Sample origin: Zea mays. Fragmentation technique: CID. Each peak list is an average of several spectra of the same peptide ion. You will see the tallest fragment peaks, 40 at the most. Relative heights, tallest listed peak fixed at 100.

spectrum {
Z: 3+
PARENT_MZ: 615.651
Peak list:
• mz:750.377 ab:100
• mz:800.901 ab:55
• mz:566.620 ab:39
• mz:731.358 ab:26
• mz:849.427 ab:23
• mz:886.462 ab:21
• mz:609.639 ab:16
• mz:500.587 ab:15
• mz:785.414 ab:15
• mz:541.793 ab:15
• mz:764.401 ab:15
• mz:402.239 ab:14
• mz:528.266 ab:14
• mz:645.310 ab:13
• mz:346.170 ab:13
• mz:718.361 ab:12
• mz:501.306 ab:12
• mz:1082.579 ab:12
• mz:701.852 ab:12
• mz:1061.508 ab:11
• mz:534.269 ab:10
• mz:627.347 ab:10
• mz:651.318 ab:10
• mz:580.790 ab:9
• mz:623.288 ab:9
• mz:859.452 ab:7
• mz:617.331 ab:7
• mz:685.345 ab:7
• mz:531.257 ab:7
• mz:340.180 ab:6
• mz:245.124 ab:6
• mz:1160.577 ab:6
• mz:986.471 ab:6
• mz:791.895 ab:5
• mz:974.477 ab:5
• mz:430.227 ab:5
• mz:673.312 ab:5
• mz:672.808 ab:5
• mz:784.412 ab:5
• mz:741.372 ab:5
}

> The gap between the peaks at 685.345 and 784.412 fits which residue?
A difference of 99.067 is observed; it matches valine (V), residue mass 99.068.

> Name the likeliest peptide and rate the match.
* FPTPLEVSDKDDVAVGR (almost certain)

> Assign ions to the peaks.
750.377 y14^2, 800.901 y15^2, 566.620 y16^3, 731.358 y7, 849.427 y16^2, 609.639 prec-H2O^3, 500.587 y14^3, 402.239 y4, 645.310 y12^2, 346.170 b3, 501.306 y5, 701.852 y13^2, 1061.508 y10, 534.269 y15^3, 580.790 y11^2, 859.452 y8, 685.345 b6, 531.257 y10^2, 340.180 int. PLE, 245.124 b2, 1160.577 y11, 986.471 b9, 791.895 y15-H2O^2, 974.477 y9, 430.227 y8^2, 673.312 b12^2 isotope, 672.808 b12^2, 784.412 b7, 741.372 y14-H2O^2